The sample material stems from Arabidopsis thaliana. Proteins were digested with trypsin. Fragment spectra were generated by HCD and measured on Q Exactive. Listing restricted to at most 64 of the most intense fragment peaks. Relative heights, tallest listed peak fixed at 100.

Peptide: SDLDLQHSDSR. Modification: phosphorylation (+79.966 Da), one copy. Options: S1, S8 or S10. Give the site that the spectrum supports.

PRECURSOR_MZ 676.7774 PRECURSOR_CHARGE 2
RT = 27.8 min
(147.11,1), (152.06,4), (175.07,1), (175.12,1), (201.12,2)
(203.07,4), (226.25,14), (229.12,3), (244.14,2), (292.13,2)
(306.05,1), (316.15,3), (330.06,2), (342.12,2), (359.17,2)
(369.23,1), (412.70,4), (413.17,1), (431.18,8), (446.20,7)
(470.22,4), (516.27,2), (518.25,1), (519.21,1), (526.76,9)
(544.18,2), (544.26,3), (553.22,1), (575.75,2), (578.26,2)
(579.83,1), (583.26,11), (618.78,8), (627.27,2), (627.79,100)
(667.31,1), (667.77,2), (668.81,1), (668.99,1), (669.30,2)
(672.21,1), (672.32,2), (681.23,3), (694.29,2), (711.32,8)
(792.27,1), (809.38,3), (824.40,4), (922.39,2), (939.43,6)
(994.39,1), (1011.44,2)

S10 bears the modification, and the peptide is SDLDLQHSDS(ph)R. y2 at 342.12 and b9 at 1011.44 can be explained by S10 but not by S8. Ion evidence (b2 at 203.07, b4 at 431.18 and y5 at 681.23) fits S10, not S1.

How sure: high
Peak assignments:
175.12  y1
342.12  y2
544.18  y4
681.23  y5
922.39  y7
519.21  y8++
575.75  y9++
203.07  b2
316.15  b3
431.18  b4
544.26  b5
672.32  b6
809.38  b7
1011.44  b9
244.14  y2-H3PO4
359.17  y3-H3PO4
446.20  y4-H3PO4
583.26  y5-H3PO4
292.13  y5-H3PO4++
711.32  y6-H3PO4
792.27  y6-NH3
824.40  y7-H3PO4
412.70  y7-H3PO4++
939.43  y8-H3PO4
470.22  y8-H3PO4++
526.76  y9-H3PO4++
413.17  b4-H2O
175.07  a2
516.27  a5
627.79  p-H3PO4++
667.77  p-H2O++
201.12  internal-DL-CO
229.12  internal-DL